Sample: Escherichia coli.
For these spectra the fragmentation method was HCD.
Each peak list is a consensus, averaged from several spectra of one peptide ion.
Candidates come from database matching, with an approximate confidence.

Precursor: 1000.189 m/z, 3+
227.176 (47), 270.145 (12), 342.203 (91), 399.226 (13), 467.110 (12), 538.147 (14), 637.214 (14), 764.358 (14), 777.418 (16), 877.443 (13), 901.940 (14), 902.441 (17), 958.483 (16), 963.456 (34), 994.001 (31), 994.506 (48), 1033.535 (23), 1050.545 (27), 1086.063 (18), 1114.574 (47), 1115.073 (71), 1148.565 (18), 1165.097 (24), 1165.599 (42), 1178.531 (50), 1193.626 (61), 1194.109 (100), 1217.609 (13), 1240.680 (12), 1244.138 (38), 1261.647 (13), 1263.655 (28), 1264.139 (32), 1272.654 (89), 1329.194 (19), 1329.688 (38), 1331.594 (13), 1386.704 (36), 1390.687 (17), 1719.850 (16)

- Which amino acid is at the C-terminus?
  Residue: arginine (R).

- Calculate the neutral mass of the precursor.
  By the relation M = (m/z − 1.00728) × 3, M is 2997.545 Da.

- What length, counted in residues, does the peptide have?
  Length: 29 residues.

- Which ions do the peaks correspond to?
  {"y8": 963.456, "y16^2": 901.940, "y17^2": 958.483, "y18^2": 994.001, "y19^2": 1050.545, "y20^2": 1086.063, "y21^2": 1114.574, "y22^2": 1165.097, "y24^2": 1244.138, "y25^2": 1272.654, "y26^2": 1329.194, "y27^2": 1386.704, "b2": 227.176, "b3": 342.203, "y25-17^2": 1264.139, "b25-17^2": 1261.647, "precursor-17^3": 994.506, "int. LDLG": 399.226, "y16^2 isotope": 902.441, "y21^2 isotope": 1115.073, "y22^2 isotope": 1165.599, "y26^2 isotope": 1329.688}

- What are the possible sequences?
  1. ILDLGTGTGAIALALASERPDC(+57.02)EITAVDR, probability 99%

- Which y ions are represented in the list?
  y8, y16, y17, y18, y19, y20, y21, y22, y24, y25, y26 and y27.